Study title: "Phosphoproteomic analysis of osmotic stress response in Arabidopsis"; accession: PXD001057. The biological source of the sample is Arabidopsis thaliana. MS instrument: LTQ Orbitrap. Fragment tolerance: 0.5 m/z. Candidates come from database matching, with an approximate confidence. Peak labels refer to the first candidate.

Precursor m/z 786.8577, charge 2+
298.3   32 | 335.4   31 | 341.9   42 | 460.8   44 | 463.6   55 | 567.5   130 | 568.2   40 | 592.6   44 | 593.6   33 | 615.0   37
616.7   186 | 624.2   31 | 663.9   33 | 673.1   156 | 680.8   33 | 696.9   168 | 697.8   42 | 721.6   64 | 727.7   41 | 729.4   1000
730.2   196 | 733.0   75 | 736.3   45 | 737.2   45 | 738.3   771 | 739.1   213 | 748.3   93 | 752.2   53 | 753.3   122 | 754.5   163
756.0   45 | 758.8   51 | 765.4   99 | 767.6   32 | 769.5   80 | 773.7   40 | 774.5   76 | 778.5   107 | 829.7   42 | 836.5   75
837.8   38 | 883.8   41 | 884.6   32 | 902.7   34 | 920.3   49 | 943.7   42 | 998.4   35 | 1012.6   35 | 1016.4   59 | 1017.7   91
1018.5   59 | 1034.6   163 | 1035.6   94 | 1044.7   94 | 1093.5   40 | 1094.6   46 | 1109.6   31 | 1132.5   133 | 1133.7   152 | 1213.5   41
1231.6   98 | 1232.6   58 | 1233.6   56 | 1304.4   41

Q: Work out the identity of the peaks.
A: y3 335.4, y10-98^2 567.5, y10^2 616.7, y11^2 673.1, y12^2 729.4, prec-98^2 738.3, b7-98 754.5, y7 836.5, b9-98 1012.6, y8 1017.7, y8+i 1018.5, y9-98 1034.6, y9-98+i 1035.6, y9 1132.5, y10-98 1133.7, y10-18 1213.5, y10 1231.6, y10+i 1232.6

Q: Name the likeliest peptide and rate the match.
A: DLIVDT[+79.9663]DEEKTSK, confident, 98%

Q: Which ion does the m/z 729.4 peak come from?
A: The peak at m/z 729.4 is assigned to y12^2, which represents the last 12 residues (LIVDTDEEKTSK), charge 2+.

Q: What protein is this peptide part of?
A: Protein PHOTOPERIOD-INDEPENDENT EARLY FLOWERING 1 (PIE1, Q7X9V2), residues 1573 to 1585.

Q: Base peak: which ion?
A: mz=729.4; ion=y12^2; description=the last 12 residues (LIVDTDEEKTSK), charge 2+